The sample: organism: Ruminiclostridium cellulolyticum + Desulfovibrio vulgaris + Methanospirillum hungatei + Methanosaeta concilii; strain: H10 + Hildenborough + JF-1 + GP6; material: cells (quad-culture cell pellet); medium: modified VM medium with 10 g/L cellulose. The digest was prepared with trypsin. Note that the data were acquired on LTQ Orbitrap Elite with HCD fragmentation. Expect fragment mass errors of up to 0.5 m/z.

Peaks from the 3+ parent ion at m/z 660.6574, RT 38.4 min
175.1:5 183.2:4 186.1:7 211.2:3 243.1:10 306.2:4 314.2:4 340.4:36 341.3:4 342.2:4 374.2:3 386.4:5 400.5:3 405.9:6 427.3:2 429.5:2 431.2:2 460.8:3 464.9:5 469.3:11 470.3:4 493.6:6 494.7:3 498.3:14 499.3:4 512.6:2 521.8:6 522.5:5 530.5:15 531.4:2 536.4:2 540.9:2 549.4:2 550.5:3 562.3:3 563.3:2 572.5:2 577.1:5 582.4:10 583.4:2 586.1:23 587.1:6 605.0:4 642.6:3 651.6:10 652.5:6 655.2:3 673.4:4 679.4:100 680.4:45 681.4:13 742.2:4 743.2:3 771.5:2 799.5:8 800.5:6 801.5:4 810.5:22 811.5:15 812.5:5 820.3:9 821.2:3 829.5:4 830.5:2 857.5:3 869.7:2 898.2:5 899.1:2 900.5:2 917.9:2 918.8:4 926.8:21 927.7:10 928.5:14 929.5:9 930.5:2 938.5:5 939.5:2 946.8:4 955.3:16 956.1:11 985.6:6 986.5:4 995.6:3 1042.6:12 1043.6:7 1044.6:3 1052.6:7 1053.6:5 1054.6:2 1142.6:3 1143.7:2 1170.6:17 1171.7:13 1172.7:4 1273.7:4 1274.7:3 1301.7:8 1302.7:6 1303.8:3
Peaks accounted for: y1 +R (175.1), y2 +M (306.2), y3 +Y (469.3), y4 +L (582.4), y5 +P (679.4), y5^2+ (340.4), y6 +M (810.5), y7 +Q (938.5), y8 +G (995.6), y9 +G (1052.6), y14^2+ (820.3), y17^2+ +GGV (926.8), y18^2+ +G (955.3), b3 +AGG (186.1), b4 +G (243.1), b6 +VR (498.3), b9 +PGF (799.5), b10 +E (928.5), b10^2+ (464.9), b11 +G (985.6), b12 +G (1042.6), b13 +Q (1170.6), b13^2+ (586.1), b14 +M (1301.7), b14^2+ (651.6), b6 isotope (499.3), y4 isotope (583.4), y5 isotope (680.4), b10 isotope (929.5), y7 isotope (939.5), b11 isotope (986.5), b12 isotope (1043.6), y9 isotope (1053.6), b13 isotope (1171.7), b14 isotope (1302.7)
Proposed peptide: AGGGVRPGFEGGQMPLYMR
Chance of being right: 99%
PTMs: none; Chemical formula: C86H134N26O24S2; Monoisotopic mass: 1978.9506 Da; Precursor error: -0.1 ppm; Bonds covered: 16 of 18; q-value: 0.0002; Species: Ruminiclostridium cellulolyticum; Observed mass: 1978.950 Da; Order not fixed by the main ion series: P7-F9